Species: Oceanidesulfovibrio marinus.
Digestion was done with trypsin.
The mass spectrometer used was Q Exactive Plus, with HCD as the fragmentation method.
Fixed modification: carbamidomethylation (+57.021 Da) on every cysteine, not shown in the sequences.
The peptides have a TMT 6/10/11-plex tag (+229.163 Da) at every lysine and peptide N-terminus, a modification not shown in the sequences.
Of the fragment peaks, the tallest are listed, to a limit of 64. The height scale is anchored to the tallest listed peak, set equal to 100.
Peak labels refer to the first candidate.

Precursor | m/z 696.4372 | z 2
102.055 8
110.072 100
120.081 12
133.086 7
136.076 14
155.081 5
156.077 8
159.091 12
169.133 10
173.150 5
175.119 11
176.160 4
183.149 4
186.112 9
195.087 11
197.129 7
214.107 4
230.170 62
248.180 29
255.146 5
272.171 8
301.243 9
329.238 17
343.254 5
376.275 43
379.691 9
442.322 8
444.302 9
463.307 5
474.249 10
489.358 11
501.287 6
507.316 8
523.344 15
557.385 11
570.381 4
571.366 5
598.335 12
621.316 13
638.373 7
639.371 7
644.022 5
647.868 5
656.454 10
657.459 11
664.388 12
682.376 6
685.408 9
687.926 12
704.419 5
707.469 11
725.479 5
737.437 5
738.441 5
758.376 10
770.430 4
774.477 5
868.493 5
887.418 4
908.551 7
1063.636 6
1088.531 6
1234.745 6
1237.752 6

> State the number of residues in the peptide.
Peptide length = 8 residues.

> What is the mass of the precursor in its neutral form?
1390.860 Da. Working: subtract the proton mass 1.00728 from the m/z, then multiply by 2.

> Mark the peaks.
376.275 → y(1) +K
489.358 → y(2) +L
707.469 → y(4) +AF
1063.636 → y(7) +LQD
329.238 → b(1) +V
442.322 → b(2) +L
570.381 → b(3) +Q
685.408 → b(4) +D
738.441 → b(5)-18
301.243 → a(1)
687.926 → parent-17(2+)
120.081 → imm. F
230.170 → intact tag

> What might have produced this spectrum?
VLQDAFLK - firm

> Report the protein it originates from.
Tripartite tricarboxylate transporter substrate binding protein (DQK91_02530, A0A6P1ZLY3), residues 263 to 270.

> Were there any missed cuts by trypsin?
Missed sites: 0.

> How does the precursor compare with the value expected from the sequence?
Against the calculated m/z of 696.4368, the error is +0.6 ppm.

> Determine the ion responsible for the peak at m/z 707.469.
The peak at m/z 707.469 is assigned to y(4), which represents the last 4 residues (AFLK), charge 1+.